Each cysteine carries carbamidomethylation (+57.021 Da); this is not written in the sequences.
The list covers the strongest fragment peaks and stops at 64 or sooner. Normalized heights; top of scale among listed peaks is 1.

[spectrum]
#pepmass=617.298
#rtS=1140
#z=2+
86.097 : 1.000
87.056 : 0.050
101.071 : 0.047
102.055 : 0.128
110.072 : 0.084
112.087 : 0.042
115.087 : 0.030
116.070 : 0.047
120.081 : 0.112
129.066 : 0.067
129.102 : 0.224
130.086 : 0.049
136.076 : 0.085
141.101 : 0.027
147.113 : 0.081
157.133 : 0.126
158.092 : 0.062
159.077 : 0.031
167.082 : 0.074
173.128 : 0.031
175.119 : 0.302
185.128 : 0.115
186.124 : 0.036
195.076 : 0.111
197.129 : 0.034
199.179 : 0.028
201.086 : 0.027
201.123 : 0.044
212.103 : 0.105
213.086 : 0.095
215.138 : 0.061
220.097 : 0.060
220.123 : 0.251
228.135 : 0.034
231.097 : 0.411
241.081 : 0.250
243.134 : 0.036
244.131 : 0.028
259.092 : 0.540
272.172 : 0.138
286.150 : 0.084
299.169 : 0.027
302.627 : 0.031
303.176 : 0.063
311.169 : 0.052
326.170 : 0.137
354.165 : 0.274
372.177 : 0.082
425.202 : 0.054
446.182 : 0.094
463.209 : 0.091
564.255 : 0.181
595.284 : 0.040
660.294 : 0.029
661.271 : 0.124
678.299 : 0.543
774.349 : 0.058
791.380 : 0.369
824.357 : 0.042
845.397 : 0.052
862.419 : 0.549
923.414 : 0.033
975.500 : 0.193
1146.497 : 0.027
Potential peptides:
1. EEIALNTCQR (confidence 0.99)
PTMs: only the fixed ones; Elemental formula: C49H84N16O19S; Theoretical neutral mass: 1232.5819 Da; Explained intensity: 73%; Cleavages seen: 8 of 9; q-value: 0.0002; From protein: Vesicle-fusing ATPase (PF3D7_0303000, O77313); Protein positions: 60-69; Taxon: Plasmodium falciparum
Annotated peaks: 86.097 immonium L/I | 87.056 immonium N | 101.071 immonium Q | 102.055 a1 | 112.087 immonium R-NH3 | 157.133 IA-CO internal | 158.092 y1-NH3 | 175.119 y1 | 185.128 IA internal | 215.138 EI-CO internal | 228.135 LN internal | 231.097 a2 | 241.081 b2-H2O | 243.134 EI internal | 259.092 b2 | 286.150 y2-NH3 | 299.169 ALN internal | 303.176 y2 | 354.165 b3-H2O | 372.177 b3 | 425.202 b4-H2O | 446.182 y3-NH3 | 463.209 y3 | 564.255 y4 | 660.294 y5-H2O | 661.271 y5-NH3 | 678.299 y5 | 774.349 y6-NH3 | 791.380 y6 | 845.397 y7-NH3 | 862.419 y7 | 975.500 y8

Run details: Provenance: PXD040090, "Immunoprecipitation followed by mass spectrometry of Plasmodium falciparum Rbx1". Sample origin: Plasmodium falciparum 3D7. Experimental condition: genotype: episomal PfRbx1-myc expression; treatment: Myc-Trap immunoprecipitation; extract: anti-Myc immunoprecipitate eluate. Cleavage enzyme: trypsin. How were the spectra acquired? On Q Exactive HF, using HCD.